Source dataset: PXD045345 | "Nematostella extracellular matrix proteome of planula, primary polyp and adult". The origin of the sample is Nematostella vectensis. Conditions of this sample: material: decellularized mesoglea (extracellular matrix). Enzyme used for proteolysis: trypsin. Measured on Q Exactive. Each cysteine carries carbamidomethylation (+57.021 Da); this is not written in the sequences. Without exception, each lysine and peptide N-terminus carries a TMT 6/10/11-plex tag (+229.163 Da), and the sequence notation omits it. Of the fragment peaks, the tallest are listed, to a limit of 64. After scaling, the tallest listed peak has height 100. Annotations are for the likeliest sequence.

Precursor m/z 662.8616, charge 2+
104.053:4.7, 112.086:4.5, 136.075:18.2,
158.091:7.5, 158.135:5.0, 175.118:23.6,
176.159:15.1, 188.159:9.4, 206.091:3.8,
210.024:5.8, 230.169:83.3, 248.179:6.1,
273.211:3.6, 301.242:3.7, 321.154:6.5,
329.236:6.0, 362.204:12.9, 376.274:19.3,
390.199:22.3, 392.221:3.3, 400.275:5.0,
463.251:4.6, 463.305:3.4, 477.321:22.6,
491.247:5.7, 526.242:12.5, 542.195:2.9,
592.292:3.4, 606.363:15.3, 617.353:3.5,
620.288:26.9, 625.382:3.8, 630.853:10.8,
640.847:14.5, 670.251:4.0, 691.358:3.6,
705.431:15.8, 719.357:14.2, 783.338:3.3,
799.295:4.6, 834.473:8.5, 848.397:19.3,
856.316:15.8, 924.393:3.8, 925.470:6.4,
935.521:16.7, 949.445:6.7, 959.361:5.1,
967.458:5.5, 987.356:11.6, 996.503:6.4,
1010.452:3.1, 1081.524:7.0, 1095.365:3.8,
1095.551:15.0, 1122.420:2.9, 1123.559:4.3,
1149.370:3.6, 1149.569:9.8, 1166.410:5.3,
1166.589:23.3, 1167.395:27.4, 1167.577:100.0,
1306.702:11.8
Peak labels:
m/z 230.169: intact tag
m/z 620.288: b3
m/z 477.321: y2
m/z 390.199: b1
m/z 376.274: y1
m/z 848.397: b5
m/z 935.521: y6
m/z 705.431: y4
m/z 606.363: y3
m/z 719.357: b4
m/z 362.204: a1
m/z 834.473: y5
m/z 949.445: b6
m/z 491.247: b2
m/z 463.251: a2
m/z 691.358: a4
m/z 592.292: a3
Peptide: CTEVETK
Est. probability: 99%
Alternatives: -
Monoisotopic mass: 1323.7110 Da
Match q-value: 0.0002
Protein match: Uncharacterized protein (NEMVEDRAFT_v1g171640, A7SKM6)
Residues: 468-474
Protein's organism: Nematostella vectensis
Observed mass: 1323.709 Da